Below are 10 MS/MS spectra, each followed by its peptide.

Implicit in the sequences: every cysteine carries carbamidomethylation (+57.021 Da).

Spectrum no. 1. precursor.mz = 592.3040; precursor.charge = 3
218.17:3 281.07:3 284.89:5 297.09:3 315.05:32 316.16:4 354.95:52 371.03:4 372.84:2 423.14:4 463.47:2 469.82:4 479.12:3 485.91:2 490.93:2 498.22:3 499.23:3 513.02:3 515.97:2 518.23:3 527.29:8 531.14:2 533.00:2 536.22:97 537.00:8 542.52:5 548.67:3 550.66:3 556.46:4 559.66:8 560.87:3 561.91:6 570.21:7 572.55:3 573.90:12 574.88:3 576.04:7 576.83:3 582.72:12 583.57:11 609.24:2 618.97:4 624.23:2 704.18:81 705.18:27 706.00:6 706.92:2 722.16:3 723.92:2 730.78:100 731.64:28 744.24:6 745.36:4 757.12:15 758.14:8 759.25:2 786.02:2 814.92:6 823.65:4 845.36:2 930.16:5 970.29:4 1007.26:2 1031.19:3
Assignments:
297.09  y3-H2O
315.05  y3
527.29  y10-H2O++
536.22  y10++
704.18  b6
705.18  b6 isotope
730.78  b13++
744.24  y7
745.36  y7 isotope
814.92  b15++
845.36  y8
Possible sequences: {"RAVYVDPETGKEDPAK": "good"}

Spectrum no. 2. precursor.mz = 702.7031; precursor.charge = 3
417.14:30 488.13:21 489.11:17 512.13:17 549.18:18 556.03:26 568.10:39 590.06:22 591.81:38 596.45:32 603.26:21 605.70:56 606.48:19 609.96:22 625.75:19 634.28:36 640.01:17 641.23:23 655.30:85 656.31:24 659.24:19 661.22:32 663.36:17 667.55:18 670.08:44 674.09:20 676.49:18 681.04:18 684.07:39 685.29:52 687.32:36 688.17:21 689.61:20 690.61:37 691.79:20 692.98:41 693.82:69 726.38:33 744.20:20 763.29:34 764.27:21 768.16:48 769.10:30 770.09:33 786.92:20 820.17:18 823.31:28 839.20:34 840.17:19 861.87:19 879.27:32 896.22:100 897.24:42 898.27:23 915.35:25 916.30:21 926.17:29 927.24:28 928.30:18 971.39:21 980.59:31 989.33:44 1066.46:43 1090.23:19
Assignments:
549.18  b11++
568.10  y4
590.06  y11++
605.70  b12++
634.28  b13++
640.01  y12++ or y18-H2O+++
655.30  y5
656.31  y5 isotope
670.08  b14++
726.38  b15++
768.16  y6
769.10  y6 isotope
770.09  b16++
839.20  y7
840.17  y7 isotope
896.22  y8
897.24  y8 isotope
980.59  b19++
1066.46  y10
Possible sequences: {"LGKDGVEEVLGLGALSEYEK": "firm"}

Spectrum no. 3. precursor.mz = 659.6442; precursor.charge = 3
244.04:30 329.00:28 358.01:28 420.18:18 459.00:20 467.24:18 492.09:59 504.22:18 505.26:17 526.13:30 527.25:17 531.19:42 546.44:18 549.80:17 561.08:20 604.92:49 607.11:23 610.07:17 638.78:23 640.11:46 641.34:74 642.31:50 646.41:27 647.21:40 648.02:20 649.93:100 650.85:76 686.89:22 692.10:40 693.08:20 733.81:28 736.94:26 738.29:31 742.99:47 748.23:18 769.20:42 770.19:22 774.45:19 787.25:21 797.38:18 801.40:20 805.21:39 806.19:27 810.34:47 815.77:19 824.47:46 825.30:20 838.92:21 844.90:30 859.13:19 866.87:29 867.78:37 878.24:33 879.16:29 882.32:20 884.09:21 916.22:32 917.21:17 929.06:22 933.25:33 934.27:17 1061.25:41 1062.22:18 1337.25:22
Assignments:
244.04  y2
358.01  y3
467.24  b8++
526.13  y5
531.19  b9++
561.08  b5
604.92  b10++
640.11  y6
692.10  b6
693.08  b6 isotope
769.20  y7
770.19  y7 isotope
787.25  b7-H2O
801.40  b14-H2O++
805.21  b7
810.34  b14++
867.78  b15++
916.22  y8 or b16++
933.25  b8
934.27  b8 isotope
1061.25  b9
1062.22  b9 isotope
Possible sequences: {"DPNAYMLQQFENPANPK": "firm"}

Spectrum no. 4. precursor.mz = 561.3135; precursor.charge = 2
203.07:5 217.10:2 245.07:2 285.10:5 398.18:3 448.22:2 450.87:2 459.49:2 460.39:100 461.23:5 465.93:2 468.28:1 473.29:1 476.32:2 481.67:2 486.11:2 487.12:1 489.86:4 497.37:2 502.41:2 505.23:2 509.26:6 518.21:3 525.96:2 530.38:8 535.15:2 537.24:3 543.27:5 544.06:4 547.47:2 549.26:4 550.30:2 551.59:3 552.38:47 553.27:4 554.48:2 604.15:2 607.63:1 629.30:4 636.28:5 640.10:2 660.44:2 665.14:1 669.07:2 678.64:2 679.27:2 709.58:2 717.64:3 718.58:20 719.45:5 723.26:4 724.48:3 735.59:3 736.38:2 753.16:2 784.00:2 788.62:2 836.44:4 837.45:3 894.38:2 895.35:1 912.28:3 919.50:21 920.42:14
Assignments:
203.07  b2
448.22  y4-H2O
460.39  y9++
537.24  y5
552.38  p-H2O++
636.28  y6
718.58  y7-NH3
719.45  y7-NH3 isotope
919.50  y9
920.42  y9 isotope
Possible sequences: {"TTPSVVAFTAK": "firm"}

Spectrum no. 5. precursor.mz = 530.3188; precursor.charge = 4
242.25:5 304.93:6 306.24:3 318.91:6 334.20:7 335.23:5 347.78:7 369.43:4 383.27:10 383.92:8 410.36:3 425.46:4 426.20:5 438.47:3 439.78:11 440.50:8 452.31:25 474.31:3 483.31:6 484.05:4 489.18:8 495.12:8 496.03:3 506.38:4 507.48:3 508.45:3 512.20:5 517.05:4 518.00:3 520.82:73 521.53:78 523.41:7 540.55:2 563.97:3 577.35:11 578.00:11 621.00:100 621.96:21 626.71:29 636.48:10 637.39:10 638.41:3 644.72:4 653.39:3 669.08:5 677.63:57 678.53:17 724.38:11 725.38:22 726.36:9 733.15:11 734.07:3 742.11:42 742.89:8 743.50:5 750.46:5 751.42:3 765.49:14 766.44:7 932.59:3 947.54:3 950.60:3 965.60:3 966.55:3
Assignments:
242.25  b2
383.27  b7++
439.78  b8++
452.31  b4
495.12  y14+++
506.38  b5-NH3
520.82  y10++
523.41  b5
577.35  y11++
621.00  y12++
626.71  y18+++
636.48  b6
677.63  y13++
733.15  y14-H2O++
742.11  y14++
765.49  b7
766.44  b7 isotope
965.60  b9
966.55  b9 isotope
Possible sequences: {"LKPLAIELSLPQSLDGKPAK": "firm"}

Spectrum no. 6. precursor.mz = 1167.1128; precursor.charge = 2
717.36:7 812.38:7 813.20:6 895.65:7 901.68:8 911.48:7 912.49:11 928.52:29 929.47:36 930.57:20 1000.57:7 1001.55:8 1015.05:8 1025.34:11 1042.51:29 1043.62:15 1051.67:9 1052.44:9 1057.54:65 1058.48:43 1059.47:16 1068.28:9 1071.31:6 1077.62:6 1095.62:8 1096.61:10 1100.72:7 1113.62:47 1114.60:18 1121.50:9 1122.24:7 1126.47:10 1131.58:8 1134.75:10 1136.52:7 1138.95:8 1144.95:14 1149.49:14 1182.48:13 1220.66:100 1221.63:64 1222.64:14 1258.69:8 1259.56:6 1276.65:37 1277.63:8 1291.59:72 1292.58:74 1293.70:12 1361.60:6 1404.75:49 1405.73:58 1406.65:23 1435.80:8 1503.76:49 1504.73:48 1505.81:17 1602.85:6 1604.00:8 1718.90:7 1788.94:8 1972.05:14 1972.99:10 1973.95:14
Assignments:
812.38  b7-H2O
912.49  b8-NH3
928.52  y9
929.47  b8
930.57  b8 isotope
1042.51  b9
1043.62  b9 isotope
1057.54  y10
1058.48  y10 isotope
1095.62  b10-H2O
1096.61  b10-NH3
1113.62  b10
1114.60  b10 isotope
1220.66  y11
1221.63  y11 isotope
1258.69  b11-H2O
1276.65  b11
1277.63  b11 isotope
1291.59  y12
1404.75  y13
1405.73  b12
1406.65  b12 isotope
1503.76  y14
1504.73  y14 isotope
1602.85  y15
1972.05  b17
1972.99  b17 isotope
Possible sequences: {"ITDWTNVVLAYEPVWAIGTGK": "good"}

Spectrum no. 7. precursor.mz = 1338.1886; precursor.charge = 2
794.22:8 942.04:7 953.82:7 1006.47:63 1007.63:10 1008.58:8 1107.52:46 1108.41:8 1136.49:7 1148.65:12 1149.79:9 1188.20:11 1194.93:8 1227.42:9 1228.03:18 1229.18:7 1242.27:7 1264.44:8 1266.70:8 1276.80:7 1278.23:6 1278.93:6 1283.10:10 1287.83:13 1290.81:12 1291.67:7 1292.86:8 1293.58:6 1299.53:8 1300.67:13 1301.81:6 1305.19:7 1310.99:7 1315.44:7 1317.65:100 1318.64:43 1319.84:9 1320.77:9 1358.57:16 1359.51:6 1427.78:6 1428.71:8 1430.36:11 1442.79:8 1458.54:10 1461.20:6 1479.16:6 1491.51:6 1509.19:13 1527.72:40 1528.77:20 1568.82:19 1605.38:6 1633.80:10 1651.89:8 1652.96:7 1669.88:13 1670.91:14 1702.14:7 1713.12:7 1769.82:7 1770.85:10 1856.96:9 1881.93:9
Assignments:
794.22  y7
1006.47  y9
1007.63  y9 isotope
1107.52  y10
1108.41  y10 isotope
1148.65  b11
1149.79  b11 isotope
1299.53  y12-H2O
1300.67  y12-NH3
1301.81  y12-NH3 isotope
1317.65  y12
1318.64  y12 isotope
1358.57  b13
1359.51  b13 isotope
1427.78  a14
1527.72  y14
1528.77  y14 isotope
1568.82  b15
1651.89  b16-H2O
1669.88  b16
1670.91  b16 isotope
1769.82  y17
1856.96  y18
1881.93  b18
Possible sequences: {"LYLQSLTSGGQPIPLTPDYGGNEVR": "good"}

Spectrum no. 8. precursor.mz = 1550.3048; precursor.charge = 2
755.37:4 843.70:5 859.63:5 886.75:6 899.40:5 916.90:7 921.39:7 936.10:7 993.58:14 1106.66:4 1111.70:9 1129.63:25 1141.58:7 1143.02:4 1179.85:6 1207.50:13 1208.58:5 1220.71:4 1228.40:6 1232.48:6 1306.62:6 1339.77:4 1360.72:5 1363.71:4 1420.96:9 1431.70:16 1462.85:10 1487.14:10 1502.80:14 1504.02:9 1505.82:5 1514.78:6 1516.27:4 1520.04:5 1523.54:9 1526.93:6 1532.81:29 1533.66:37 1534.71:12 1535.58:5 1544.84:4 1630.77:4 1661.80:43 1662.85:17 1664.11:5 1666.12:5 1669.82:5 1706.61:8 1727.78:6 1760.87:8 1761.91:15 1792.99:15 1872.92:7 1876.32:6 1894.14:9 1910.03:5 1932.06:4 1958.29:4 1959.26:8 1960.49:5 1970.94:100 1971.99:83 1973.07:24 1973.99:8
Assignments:
899.40  b9-H2O
993.58  y9
1106.66  y10
1111.70  y21-H2O++ or b11-H2O
1129.63  b11
1207.50  y11
1306.62  y12
1339.77  b13
1514.78  y14-H2O
1532.81  y14
1661.80  y15
1662.85  y15 isotope
1760.87  y16
1970.94  y18
1971.99  y18 isotope
Possible sequences: {"YAQIAQANGLVPIVEPEVTLGPGDYSIER": "good"}

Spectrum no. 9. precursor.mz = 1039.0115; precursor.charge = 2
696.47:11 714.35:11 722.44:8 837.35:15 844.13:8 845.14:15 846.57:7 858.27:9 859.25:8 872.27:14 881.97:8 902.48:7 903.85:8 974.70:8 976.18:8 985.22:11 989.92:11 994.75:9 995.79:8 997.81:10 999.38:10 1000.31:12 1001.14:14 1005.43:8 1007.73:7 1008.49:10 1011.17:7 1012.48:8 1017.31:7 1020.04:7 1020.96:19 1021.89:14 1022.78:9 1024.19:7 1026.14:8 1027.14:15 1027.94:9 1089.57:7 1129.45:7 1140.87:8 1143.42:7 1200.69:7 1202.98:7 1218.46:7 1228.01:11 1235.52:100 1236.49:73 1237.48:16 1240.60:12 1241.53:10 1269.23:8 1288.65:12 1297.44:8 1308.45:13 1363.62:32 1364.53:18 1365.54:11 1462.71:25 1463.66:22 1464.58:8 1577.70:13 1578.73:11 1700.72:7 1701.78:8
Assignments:
696.47  b7-H2O
714.35  b7
722.44  y6
837.35  y7
902.48  y15++
1218.46  y10-NH3
1235.52  y10
1236.49  y10 isotope
1240.60  b11
1241.53  b11 isotope
1363.62  y11
1364.53  y11 isotope
1462.71  y12
1463.66  y12 isotope
1577.70  y13
1578.73  y13 isotope
1700.72  b15
1701.78  b15 isotope
Possible sequences: {"SSVLLDVKPWDDETDMVK": "firm"}

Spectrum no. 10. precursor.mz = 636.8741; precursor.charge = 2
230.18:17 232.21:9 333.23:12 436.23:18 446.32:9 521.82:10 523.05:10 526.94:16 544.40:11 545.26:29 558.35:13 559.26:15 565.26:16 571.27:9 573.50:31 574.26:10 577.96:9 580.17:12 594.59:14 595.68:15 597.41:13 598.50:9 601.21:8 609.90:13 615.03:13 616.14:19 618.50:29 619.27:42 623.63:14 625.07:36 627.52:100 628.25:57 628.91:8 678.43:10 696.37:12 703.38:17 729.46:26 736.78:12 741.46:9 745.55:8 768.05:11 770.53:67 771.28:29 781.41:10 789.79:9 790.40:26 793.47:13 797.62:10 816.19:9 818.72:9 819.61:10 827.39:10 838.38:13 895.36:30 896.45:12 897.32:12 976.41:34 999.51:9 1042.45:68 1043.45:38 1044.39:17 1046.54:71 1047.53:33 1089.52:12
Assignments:
333.23  y3
446.32  y4
544.40  b5
559.26  y5
601.21  b6
627.52  p-H2O++
696.37  b7-H2O
729.46  y7
827.39  b8
1046.54  y10
1047.53  y10 isotope
Possible sequences: {"LISTEGIIIDAK": "firm"}

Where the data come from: In terms of species, the sample is from Ceratopteris richardii. Enzyme: trypsin. What were the spectra measured on? Orbitrap Fusion. Fragments were measured at unit resolution, so match them within 0.5 m/z.